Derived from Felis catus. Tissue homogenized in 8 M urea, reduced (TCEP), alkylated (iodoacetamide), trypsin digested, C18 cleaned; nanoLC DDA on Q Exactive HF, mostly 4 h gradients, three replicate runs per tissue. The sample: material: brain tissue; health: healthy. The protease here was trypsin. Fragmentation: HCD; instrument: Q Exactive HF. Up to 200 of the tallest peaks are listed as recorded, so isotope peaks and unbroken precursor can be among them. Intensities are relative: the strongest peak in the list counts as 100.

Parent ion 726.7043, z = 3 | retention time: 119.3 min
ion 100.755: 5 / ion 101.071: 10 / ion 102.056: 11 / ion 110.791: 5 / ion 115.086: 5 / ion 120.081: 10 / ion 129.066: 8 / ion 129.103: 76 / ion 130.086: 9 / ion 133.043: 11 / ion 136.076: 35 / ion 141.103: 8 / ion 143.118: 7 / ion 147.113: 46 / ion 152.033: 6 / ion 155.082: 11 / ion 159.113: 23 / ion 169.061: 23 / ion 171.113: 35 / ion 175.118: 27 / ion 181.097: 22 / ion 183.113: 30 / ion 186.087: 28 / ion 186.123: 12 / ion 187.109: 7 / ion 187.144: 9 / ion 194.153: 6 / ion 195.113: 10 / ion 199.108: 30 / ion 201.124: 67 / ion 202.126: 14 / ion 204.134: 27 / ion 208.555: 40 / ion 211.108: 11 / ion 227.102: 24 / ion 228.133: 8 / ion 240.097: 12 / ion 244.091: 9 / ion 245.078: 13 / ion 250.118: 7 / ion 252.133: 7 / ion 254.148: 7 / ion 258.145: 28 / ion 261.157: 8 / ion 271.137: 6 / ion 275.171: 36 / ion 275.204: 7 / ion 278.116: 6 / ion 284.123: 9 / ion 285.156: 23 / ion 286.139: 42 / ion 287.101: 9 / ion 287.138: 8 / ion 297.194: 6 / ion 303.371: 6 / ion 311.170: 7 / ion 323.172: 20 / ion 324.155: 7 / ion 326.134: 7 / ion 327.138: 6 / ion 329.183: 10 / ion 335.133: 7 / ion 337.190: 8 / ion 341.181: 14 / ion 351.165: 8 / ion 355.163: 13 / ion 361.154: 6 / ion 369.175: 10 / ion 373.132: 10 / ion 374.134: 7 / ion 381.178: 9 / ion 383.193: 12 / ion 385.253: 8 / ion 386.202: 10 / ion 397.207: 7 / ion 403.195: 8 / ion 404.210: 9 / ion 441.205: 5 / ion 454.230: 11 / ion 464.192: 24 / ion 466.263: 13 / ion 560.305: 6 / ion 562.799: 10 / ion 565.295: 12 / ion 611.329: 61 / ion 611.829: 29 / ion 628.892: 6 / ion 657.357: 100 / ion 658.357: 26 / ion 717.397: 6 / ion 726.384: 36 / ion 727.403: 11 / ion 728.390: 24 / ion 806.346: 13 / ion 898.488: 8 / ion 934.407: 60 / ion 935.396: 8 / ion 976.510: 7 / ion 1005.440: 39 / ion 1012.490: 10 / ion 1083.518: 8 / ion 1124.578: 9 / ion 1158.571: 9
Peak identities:
- y1 +K, 147.11
- y2 +G, 204.13
- y3 +A, 275.17
- y4 +E, 404.21
- y6 +GV, 560.31
- y7 +P, 657.36
- y7^2, 329.18
- y8 +A, 728.39
- y10 +GL, 898.49
- y12 +PE, 1124.58
- y12^2, 562.80
- y13^2 +P, 611.33
- b2 +GQ, 186.09
- y1-18, 129.10
- y1-17, 130.09
- y2-18, 186.12
- y2-17, 187.11
- y3-17, 258.15
- y4-18, 386.20
- b2-17, 169.06
- int(PGV), 254.15
- int(PEG), 284.12
- int(SPT), 286.14
- int(PPE), 324.16
- int(PPEG), 381.18
- int(SPTP), 383.19
- int(PEGL), 397.21
- int(PGVEA), 454.23
- int(PPEGLA), 565.30
- immonium Q, 101.07
- immonium E, 102.06
- y13^2 M+1, 611.83
- y7 M+1, 658.36
Leading candidate: GQGGGDSISPTPPEGLAPGVEAGK (90%)
Modifications: none | Elemental formula: C92H148N26O35 | Calculated mass: 2177.0600 Da | Precursor mass error: +14.2 ppm | Bonds covered: 11 of 23 | Protein: Active breakpoint cluster region-related protein (ABR, A0ABI8ANQ3) | Taxon: Felis catus